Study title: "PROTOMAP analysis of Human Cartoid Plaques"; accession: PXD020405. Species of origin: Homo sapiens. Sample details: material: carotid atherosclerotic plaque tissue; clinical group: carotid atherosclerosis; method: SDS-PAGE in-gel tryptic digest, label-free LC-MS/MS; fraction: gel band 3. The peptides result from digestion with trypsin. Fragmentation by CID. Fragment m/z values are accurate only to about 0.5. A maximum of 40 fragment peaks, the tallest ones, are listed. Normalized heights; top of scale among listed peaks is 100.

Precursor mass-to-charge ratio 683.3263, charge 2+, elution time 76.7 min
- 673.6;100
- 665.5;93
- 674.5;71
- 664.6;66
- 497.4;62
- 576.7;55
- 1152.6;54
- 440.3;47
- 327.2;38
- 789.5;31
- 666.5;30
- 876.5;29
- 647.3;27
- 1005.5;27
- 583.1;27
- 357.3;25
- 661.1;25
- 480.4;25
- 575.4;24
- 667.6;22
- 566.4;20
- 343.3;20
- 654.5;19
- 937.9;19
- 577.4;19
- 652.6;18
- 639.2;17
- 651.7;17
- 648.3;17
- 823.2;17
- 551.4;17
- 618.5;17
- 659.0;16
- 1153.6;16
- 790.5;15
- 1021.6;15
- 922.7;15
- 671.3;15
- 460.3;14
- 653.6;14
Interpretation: NVFEC[Propionamide]NDQVVK [65%]
Peak annotations: 327.2 y3-H2O | 343.3 b3-H2O | 576.7 y9++ | 647.3 b5-NH3 | 664.6 b5 | 876.5 y7 | 1005.5 y8 | 1021.6 b8 | 1152.6 y9 | 1153.6 y9 isotope